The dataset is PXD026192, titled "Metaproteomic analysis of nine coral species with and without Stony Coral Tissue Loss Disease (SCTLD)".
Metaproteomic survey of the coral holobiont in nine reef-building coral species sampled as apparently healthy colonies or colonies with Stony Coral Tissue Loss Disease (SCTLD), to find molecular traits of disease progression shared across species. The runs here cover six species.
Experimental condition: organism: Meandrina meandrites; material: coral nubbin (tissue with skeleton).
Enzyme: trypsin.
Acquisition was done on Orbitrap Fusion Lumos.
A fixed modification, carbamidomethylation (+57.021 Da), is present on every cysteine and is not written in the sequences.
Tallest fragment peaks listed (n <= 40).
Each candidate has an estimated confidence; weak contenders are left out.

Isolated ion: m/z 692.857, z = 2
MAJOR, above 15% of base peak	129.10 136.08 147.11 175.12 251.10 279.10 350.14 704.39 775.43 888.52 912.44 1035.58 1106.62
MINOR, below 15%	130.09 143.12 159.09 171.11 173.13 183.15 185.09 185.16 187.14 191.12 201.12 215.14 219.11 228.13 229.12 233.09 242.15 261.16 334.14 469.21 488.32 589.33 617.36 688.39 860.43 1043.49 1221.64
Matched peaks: no ion series assigned
Top hit: no confident match